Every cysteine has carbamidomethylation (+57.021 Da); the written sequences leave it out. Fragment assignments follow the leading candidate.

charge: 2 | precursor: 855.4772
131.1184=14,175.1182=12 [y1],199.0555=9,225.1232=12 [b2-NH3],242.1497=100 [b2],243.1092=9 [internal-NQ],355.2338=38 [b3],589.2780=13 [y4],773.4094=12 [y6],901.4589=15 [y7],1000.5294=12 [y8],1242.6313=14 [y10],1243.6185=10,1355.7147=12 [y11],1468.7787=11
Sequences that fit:
1) LQLLNQVQAINWNR	99%
Calculated monoisotopic mass: 1708.9373 Da
Explained intensity: 85%
Backbone bonds with an ion: 8 of 13

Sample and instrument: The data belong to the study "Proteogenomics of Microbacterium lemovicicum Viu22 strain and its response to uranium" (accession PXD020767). The analysed material came from Microbacterium sp. LEw-1055. Recorded for this sample: strain: Viu22. Digest: trypsin. Spectrometer: Q Exactive HF.